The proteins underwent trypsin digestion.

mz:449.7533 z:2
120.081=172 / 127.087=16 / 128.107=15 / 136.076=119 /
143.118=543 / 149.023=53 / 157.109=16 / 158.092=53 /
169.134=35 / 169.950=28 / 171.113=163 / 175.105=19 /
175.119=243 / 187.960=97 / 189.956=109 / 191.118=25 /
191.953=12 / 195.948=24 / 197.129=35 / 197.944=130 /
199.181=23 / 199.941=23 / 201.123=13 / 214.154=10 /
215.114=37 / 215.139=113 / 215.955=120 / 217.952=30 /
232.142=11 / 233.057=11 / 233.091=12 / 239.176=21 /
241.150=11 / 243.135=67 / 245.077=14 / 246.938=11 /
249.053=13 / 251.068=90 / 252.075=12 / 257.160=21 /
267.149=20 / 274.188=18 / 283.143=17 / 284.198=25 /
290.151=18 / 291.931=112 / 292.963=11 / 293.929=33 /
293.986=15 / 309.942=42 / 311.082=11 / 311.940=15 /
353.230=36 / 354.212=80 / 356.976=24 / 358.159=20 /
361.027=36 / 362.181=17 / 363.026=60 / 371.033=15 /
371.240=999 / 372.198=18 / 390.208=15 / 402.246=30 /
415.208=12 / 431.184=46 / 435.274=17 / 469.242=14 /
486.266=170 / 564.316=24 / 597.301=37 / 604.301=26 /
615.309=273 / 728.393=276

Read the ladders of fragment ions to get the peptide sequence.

The precursor appears at m/z 449.7533 with charge 2+; its neutral mass is 897.492 Da.

We read the y series from the C-terminus, starting from water plus a proton (19.018):
y1 175.119: +156.101 = R
y2 274.188: +99.069 = V
y3 371.240: +97.052 = P
y4 486.266: +115.026 = D
y5 615.309: +129.043 = E
y6 728.393: +113.084 = L/I
Gap between the last y ion and the whole peptide (MH+): 170.11 = a gap, perhaps A + V, or G + L/I

b ions: N-terminus first, starting mass one proton (1.007):
b2 171.113: +170.106 = a gap, perhaps A + V, or G + L/I
b3 284.198: +113.085 = L/I

Reading, N- to C-terminus: [170.106]LEDPVR (unresolved stretches are given as masses). Any L could be I.

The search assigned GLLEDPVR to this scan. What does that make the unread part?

The gap of 170.106 is GL, calculated 170.106.
The peptide's calculated mass is 897.492 Da.

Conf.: confident, 99%
Assigned peaks: 143.118: a2, 157.109: y1-H2O, 158.092: y1-NH3, 169.134: PV-CO internal, 171.113: b2, 175.119: y1, 197.129: PV internal, 215.139: LE-CO internal, 243.135: LE internal, 245.077: ED internal, 257.160: y2-NH3, 274.188: y2, 284.198: b3, 353.230: y3-H2O, 354.212: y3-NH3, 358.159: LED internal, 371.240: y3, 469.242: y4-NH3, 486.266: y4, 597.301: y5-H2O, 615.309: y5, 728.393: y6